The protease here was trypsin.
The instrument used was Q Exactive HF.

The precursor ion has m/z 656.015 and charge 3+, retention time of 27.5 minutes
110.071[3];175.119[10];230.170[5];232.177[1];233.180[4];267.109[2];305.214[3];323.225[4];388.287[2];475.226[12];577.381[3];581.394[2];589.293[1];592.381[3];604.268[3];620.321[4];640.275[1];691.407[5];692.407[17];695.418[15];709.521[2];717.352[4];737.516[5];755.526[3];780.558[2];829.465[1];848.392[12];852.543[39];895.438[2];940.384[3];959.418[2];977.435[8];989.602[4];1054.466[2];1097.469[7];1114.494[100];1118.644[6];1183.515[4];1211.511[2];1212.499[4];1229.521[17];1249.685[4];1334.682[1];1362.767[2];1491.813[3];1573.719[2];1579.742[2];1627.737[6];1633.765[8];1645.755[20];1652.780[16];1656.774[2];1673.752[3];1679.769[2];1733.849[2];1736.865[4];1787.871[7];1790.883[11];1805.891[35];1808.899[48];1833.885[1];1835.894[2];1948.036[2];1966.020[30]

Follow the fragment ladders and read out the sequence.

The precursor ion (m/z 656.015, charge 3+) has a neutral mass of 1965.023 Da.

y ions in order from the C-terminus, measured from water plus a proton (19.018):
y1 175.119: +156.101 = R
y ion 475.226: +300.107 = perhaps H + Y, or N + W (order unknown)
y ion 604.268: +129.042 = E
y ion 717.352: +113.084 = L/I
y ion 848.392: +131.040 = M
y ion 977.435: +129.043 = E
y ion 1114.494: +137.059 = H
y ion 1229.521: +115.027 = a mass that would fit D
Spacing between the final y ion and MH+: 736.51 = K(+304.21) with the terminal +304.21

Stepping through the b ions from the N-terminus, beginning from a proton (1.007):
b1 737.516: +736.509 = K(+304.21) with the terminal +304.21
b2 852.543: +115.027 = a mass that would fit D
b3 989.602: +137.059 = H
b4 1118.644: +129.042 = E
b5 1249.685: +131.041 = M
b6 1362.767: +113.082 = L/I
b7 1491.813: +129.046 = E

What the steps support is (tmtpro)-K(tmtpro)(115.027 Da)HEMLE(300.107 Da)R; they leave the rest open. L is written for L/I.

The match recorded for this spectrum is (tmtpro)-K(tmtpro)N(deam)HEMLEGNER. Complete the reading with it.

The gap of 115.027 is N(deam), calculated 115.027.
The gap of 300.107 is GNE, calculated 300.107.
Its calculated mass is 1965.024 Da, and the precursor gives 1965.023.

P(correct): 0.99
Ions assigned: 175.119 [y1], 475.226 [y4], 604.268 [y5], 717.352 [y6], 848.392 [y7], 977.435 [y8], 1114.494 [y9], 1229.521 [y10], 737.516 [b1], 852.543 [b2], 989.602 [b3], 1118.644 [b4], 1249.685 [b5], 1362.767 [b6], 1491.813 [b7], 959.418 [y8-H2O], 1097.469 [y9-NH3], 1211.511 [y10-H2O], 1212.499 [y10-NH3], 709.521 [a1], 1966.020 [parent], 267.109 [internal-HE], 110.071 [imm(H)], 305.214 [cleaved tag]